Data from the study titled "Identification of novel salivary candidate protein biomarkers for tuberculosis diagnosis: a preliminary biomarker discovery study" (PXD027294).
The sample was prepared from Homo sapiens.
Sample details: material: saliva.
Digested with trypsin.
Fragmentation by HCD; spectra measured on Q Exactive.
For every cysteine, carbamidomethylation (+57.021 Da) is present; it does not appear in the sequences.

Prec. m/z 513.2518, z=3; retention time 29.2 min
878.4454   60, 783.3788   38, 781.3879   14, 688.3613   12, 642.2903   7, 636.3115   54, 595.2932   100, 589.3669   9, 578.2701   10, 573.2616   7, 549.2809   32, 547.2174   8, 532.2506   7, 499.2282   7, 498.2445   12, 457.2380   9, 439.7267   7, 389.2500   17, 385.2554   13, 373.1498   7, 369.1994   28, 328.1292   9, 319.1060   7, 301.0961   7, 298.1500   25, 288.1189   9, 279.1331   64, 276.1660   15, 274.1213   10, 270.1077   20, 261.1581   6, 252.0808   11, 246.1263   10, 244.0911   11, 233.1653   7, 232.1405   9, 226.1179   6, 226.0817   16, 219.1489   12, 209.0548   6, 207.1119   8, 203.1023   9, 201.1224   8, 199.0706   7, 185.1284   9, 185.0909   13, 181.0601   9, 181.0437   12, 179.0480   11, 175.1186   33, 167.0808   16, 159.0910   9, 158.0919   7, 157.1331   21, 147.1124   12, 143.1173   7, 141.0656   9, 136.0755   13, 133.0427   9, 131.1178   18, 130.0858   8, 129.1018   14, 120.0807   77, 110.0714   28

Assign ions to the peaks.
595.29 y5
878.45 y8
175.12 y1
369.20 y3
110.07 immonium H
298.15 y5(2+)
270.11 int(GTE-18)
781.39 y7
498.24 y4
274.12 b2
578.27 y5-17
246.13 a2
288.12 int(GTE)
133.04 immonium C(cam)
232.14 y2
319.11 int(CGT)
301.10 int(CGT-18)
158.09 y1-17
439.73 y8(2+)
642.29 b6-18

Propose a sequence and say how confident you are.
LCGTEVPSVPEHGR, 99%

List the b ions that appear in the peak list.
b2.

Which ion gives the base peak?
The ion y5 gives the peak at m/z 595.2932; it corresponds to the last 5 residues (PEHGR), charge 1+.

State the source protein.
Alpha-2-macroglobulin (A2M, P01023), residues 882 to 895.